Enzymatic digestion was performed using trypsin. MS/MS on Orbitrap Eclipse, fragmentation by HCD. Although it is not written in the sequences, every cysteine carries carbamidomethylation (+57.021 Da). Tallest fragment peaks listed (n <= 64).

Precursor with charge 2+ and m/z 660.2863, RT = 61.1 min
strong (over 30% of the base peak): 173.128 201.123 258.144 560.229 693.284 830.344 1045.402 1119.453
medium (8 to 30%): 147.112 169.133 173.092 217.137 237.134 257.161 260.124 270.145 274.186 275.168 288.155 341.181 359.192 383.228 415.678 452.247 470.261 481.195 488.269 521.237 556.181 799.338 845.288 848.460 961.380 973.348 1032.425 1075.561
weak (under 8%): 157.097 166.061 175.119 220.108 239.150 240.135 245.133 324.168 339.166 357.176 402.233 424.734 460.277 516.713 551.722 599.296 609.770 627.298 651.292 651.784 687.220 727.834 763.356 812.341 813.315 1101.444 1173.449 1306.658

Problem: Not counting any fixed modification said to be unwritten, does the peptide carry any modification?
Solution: No modification to report.

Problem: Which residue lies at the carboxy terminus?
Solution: Lysine, written K.

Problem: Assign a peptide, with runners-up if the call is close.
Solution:
* TVSAMHGDMDQK | 0.99

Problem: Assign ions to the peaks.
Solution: 147.112: y1 | 173.128: a2 | 201.123: b2 | 257.161: y2-H2O | 258.144: y2-NH3 | 270.145: b3-H2O | 275.168: y2 | 288.155: b3 | 341.181: b4-H2O | 359.192: b4 | 415.678: y7(2+) | 481.195: y8(2+) | 516.713: y9(2+) | 521.237: y4 | 551.722: y10-NH3(2+) | 560.229: y10(2+) | 609.770: y11(2+) | 693.284: y6 | 799.338: b8 | 812.341: y7-H2O | 813.315: y7-NH3 | 830.344: y7 | 961.380: y8 | 1032.425: y9 | 1045.402: b10 | 1101.444: y10-H2O | 1119.453: y10

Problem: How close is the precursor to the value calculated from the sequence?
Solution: That is an error of -4.9 ppm, since the calculated m/z is 660.2896.